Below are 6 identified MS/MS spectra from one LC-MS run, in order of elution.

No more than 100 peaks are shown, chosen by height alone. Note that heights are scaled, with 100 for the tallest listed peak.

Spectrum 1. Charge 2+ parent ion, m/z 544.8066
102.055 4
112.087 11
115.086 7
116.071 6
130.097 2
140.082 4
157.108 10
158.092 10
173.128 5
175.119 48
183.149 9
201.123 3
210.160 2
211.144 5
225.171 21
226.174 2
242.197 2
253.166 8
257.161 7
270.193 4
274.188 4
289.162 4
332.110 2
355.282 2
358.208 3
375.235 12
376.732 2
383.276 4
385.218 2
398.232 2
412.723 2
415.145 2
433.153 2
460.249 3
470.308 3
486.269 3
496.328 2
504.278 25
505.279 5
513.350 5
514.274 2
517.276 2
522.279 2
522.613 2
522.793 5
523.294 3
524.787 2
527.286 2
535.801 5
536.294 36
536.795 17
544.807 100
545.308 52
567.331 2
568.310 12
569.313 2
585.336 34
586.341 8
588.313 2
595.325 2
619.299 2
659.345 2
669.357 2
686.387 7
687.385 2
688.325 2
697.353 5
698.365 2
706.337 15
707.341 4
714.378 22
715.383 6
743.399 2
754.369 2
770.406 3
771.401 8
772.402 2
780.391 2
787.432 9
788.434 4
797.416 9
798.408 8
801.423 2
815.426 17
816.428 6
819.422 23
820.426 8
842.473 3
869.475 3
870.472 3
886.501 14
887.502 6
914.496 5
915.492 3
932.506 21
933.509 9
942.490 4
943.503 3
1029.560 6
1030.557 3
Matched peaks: 175.119 y(1)+, 274.188 y(2)+, 375.235 y(3)+, 504.278 y(4)+, 619.299 y(5)+, 706.337 y(6)+, 819.422 y(7)+, 932.506 y(8)+, 270.193 b(2)+, 383.276 b(3)+, 470.308 b(4)+, 585.336 b(5)+, 714.378 b(6)+, 815.426 b(7)+, 914.496 b(8)+, 157.108 y(1)-H2O+, 158.092 y(1)-NH3+, 257.161 y(2)-NH3+, 358.208 y(3)-NH3+, 486.269 y(4)-H2O+, 688.325 y(6)-H2O+, 253.166 b(2)-NH3+, 567.331 b(5)-H2O+, 568.310 b(5)-NH3+, 697.353 b(6)-NH3+, 797.416 b(7)-H2O+, 242.197 a(2)+, 355.282 a(3)+, 686.387 a(6)+, 787.432 a(7)+, 886.501 a(8)+, 535.801 precursor-H2O++, 536.294 precursor-NH3++, 544.807 precursor++, 173.128 LS-CO internal, 201.123 LS internal, 332.110 SDE internal, 433.153 SDET internal, 102.055 Imm-E, 112.087 Imm-R-NH3, 505.279 y(4)+ iso1, 536.795 precursor-NH3++ iso1, 545.308 precursor++ iso1, 569.313 b(5)-NH3+ iso1, 586.341 b(5)+ iso1, 687.385 a(6)+ iso1, 707.341 y(6)+ iso1, 715.383 b(6)+ iso1, 788.434 a(7)+ iso1, 816.428 b(7)+ iso1, 820.426 y(7)+ iso1, 887.502 a(8)+ iso1, 915.492 b(8)+ iso1, 933.509 y(8)+ iso1
Call: RLLSDETVR
Confidence: 99%
Alternatives: n/a
Molecular formula: C45H81N15O16; Observed mass: 1087.599 Da

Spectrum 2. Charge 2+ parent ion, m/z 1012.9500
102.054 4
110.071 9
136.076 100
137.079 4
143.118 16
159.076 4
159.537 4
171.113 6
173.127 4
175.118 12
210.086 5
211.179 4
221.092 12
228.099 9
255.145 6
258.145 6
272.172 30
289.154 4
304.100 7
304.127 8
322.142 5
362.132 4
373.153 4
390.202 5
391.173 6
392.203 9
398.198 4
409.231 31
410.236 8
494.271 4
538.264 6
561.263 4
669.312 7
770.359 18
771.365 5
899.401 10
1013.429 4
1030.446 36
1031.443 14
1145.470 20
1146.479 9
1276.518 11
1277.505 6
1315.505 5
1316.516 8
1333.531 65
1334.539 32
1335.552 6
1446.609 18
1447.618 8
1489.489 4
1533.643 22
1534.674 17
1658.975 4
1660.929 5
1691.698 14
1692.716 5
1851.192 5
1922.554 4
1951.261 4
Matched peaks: 175.118 y(1)+, 272.172 y(2)+, 409.231 y(3)+, 538.264 y(4)+, 669.312 y(5)+, 770.359 y(6)+, 899.401 y(7)+, 1030.446 y(8)+, 1145.470 y(9)+, 1276.518 y(10)+, 1333.531 y(11)+, 1446.609 y(12)+, 1533.643 y(13)+, 1691.698 y(15)+, 171.113 b(2)+, 255.145 y(2)-NH3+, 392.203 y(3)-NH3+, 1315.505 y(11)-H2O+, 1316.516 y(11)-NH3+, 561.263 b(6)-H2O+, 143.118 a(2)+, 159.076 GT internal, 221.092 YG internal, 258.145 SLG internal, 102.054 Imm-E, 110.071 Imm-H, 136.076 Imm-Y, 137.079 Imm-Y iso1, 410.236 y(3)+ iso1, 771.365 y(6)+ iso1, 1031.443 y(8)+ iso1, 1146.479 y(9)+ iso1, 1334.539 y(11)+ iso1, 1335.552 y(11)+ iso2, 1447.618 y(12)+ iso1
Call: GLYGTSLGMDMETMEHPR
Confidence: 99%
Alternatives: n/a
Molecular formula: C84H133N23O29S3; Observed mass: 2023.885 Da

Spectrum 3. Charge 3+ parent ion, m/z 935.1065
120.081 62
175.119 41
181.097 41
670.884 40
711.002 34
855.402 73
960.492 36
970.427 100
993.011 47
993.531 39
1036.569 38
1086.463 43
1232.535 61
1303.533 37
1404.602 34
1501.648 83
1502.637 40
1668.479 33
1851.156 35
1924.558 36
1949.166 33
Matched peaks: 175.119 y(1)+, 855.402 y(6)+, 970.427 y(7)+, 1232.535 y(9)+, 1303.533 y(10)+, 1404.602 y(11)+, 1501.648 y(12)+, 120.081 Imm-F
Call: AKVFENLPNTGMPTAFDDFEEFQR
Confidence: 90%
Alternatives: n/a
Molecular formula: C126H183N31O40S; Observed mass: 2802.298 Da

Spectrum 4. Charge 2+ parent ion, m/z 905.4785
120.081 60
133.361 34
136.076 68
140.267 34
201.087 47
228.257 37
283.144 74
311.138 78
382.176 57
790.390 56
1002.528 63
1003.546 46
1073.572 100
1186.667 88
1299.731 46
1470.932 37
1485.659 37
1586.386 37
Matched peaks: 1002.528 y(10)+, 1073.572 y(11)+, 1186.667 y(12)+, 1299.731 y(13)+, 311.138 b(2)+, 382.176 b(3)+, 283.144 a(2)+, 201.087 AE internal, 120.081 Imm-F, 136.076 Imm-Y
Call: FYAEILAALANGSNTVR
Confidence: 90%
Alternatives: n/a
Molecular formula: C81H128N22O25; Observed mass: 1808.942 Da

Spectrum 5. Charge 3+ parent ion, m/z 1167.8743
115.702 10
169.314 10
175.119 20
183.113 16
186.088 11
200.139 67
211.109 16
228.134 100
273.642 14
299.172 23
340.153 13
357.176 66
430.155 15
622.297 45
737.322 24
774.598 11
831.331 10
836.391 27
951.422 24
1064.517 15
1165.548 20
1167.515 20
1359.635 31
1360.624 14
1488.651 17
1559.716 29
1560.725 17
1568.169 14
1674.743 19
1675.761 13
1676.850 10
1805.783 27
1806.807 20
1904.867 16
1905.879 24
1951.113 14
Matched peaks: 175.119 y(1)+, 622.297 y(5)+, 737.322 y(6)+, 836.391 y(7)+, 951.422 y(8)+, 1064.517 y(9)+, 1165.548 y(10)+, 1359.635 y(12)+, 1488.651 y(13)+, 1559.716 y(14)+, 1674.743 y(15)+, 1805.783 y(16)+, 1904.867 y(17)+, 228.134 b(2)+, 357.176 b(3)+, 211.109 b(2)-NH3+, 340.153 b(3)-NH3+, 200.139 a(2)+, 186.088 NA internal, 299.172 IAN internal, 430.155 DNAE internal, 1560.725 y(14)+ iso1, 1905.879 y(17)+ iso1
Call: NLELTADNAEDIANIVMDAEGHTIDVDQSTMR
Confidence: 90%
Alternatives: n/a
Molecular formula: C143H233N41O57S2; Observed mass: 3500.601 Da

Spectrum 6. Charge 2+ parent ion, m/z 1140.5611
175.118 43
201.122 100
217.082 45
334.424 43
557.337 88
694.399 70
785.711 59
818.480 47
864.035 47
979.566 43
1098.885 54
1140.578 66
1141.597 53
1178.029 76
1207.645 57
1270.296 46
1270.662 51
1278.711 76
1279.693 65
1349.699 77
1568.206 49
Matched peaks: 175.118 y(1)+, 557.337 y(5)+, 694.399 y(6)+, 979.566 y(8)+, 1207.645 y(10)+, 1278.711 y(11)+, 201.122 a(2)+, 217.082 DT internal
Call: DIDTDEELAAVEWVHPTAIR
Confidence: 90%
Alternatives: n/a
Molecular formula: C100H154N26O35; Observed mass: 2279.108 Da

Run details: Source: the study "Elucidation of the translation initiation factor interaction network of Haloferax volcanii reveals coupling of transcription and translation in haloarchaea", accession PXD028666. Organism(s): Haloferax volcanii. Experimental condition: material: cytoplasmic extract, nickel affinity eluate; extract: His6-tag co-affinity isolation, tryptic digest. Digestion was done with trypsin. The fragmentation method was HCD, and the measurements were made on LTQ Orbitrap Velos.